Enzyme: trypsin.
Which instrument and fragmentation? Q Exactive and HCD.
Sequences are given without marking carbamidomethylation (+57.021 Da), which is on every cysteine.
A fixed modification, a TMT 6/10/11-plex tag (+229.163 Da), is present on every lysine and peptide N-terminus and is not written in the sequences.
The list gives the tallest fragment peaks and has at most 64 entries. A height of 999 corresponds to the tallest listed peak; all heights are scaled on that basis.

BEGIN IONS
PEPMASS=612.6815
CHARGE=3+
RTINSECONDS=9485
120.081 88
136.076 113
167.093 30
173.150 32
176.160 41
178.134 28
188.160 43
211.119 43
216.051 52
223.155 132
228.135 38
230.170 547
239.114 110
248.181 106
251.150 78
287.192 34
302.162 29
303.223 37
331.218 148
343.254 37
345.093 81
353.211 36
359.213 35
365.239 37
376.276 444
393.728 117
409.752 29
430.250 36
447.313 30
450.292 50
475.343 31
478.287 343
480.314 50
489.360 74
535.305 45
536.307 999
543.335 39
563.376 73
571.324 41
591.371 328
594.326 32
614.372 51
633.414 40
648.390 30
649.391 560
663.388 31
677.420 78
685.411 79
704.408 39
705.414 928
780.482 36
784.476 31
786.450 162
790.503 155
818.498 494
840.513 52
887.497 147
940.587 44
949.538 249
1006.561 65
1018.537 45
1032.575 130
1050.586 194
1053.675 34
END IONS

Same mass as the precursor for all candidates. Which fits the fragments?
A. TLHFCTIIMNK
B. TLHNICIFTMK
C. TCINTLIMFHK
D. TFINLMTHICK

Answer: D (TFINLMTHICK). The b and y ion matches total 2 for A, 3 for B, 2 for C and 15 for D.

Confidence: 99%
Peak labels:
mz,ion
120.08,imm(F)
211.12,int(TH-CO)
223.16,int(HI-CO)
228.14,int(IN)
230.17,tag ion
239.11,int(TH)
251.15,int(HI)
303.22,a1+
331.22,b1+
376.28,y1+
393.73,y4++
450.29,a2+
478.29,b2+
536.31,y2+
563.38,a3+
591.37,b3+
594.33,b8++
649.39,y3+
677.42,a4+
705.41,b4+
786.45,y4+
790.50,a5+
818.50,b5+
887.50,y5+
949.54,b6+
1018.54,y6+
1032.58,b7-H2O+
1050.59,b7+